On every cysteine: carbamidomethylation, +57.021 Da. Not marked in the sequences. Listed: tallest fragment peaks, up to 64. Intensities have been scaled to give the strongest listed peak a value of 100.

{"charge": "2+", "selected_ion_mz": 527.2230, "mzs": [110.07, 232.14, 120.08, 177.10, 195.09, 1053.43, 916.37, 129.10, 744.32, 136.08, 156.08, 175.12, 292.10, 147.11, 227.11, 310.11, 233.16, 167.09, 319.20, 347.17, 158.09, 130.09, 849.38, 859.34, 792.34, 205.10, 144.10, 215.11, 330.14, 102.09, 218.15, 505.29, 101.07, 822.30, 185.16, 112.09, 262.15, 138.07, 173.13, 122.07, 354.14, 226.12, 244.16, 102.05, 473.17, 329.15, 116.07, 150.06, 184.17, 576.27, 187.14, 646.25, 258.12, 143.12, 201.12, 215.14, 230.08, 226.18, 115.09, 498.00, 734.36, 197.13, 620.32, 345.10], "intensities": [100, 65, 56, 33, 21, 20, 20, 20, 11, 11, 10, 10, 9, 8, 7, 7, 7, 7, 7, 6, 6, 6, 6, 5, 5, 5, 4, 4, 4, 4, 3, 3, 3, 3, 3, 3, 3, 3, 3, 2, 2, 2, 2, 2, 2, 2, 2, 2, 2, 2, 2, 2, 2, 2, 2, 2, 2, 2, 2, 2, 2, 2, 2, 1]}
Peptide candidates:
#1 HGDYSFN[+0.9840]GR 99%
Mods: deamidation on N7
Chemical formula: C45H60N14O16
Calculated mass: 1052.4312 Da
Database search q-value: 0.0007
Protein: Succinate dehydrogenase assembly factor 4, mitochondrial (DASC09_054530, A0AAV5QVI5)
Precursor neutral mass: 1052.431 Da
Fragment ions:
m/z 110.07: imm(H)
m/z 112.09: imm(R-NH3)
m/z 120.08: imm(F)
m/z 136.08: imm(Y)
m/z 158.09: y1-NH3
m/z 167.09: a2
m/z 175.12: y1
m/z 195.09: b2
m/z 215.11: y2-NH3
m/z 232.14: y2
m/z 292.10: b3-H2O
m/z 310.11: b3
m/z 329.15: y3-H2O
m/z 330.14: y3-NH3
m/z 347.17: y3
m/z 354.14: b6++
m/z 473.17: b4
m/z 744.32: y6
m/z 822.30: b7
m/z 859.34: y7
m/z 916.37: y8
m/z 1053.43: parent

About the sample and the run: Species of origin: Saccharomycopsis capsularis. Sample details: strain: NRRL Y-17639; genotype: tRNA-Leu(CAG) deletion; material: cells; medium: YPD agar; time: 3 days vegetative growth. Proteins were subjected to digestion with trypsin. Instrument = Q Exactive. Fragment peaks have been charge-reduced to 1+ wherever their charge could be determined.